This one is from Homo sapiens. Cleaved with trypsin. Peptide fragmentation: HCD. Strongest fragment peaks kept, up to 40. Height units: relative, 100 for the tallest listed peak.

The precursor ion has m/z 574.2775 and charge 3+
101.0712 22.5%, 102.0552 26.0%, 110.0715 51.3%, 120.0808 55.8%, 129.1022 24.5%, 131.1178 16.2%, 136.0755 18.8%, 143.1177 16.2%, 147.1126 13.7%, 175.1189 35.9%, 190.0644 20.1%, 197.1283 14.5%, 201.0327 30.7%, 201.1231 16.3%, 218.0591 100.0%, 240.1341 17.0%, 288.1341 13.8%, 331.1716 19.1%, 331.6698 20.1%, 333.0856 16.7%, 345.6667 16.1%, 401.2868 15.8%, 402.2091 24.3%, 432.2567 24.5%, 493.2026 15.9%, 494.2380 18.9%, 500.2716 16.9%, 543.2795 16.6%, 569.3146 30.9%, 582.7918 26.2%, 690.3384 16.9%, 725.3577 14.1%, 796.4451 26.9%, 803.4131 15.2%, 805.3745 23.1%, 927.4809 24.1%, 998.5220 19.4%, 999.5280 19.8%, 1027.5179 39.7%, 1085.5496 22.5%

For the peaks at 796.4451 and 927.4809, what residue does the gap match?
The spacing of 131.0358 matches methionine (M), whose residue mass is 131.0405.

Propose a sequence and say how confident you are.
GC[Carbamidomethyl]IGTFSAMNLHSGLR
Reliability: 0.90

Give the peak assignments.
- 175.1189: y1+
- 432.2567: y4+
- 569.3146: y5+
- 796.4451: y7+
- 927.4809: y8+
- 998.5220: y9+
- 1085.5496: y10+
- 543.2795: y10++
- 218.0591: b2+
- 190.0644: a2+
- 110.0715: H immonium
- 120.0808: F immonium
- 999.5280: y9+ isotope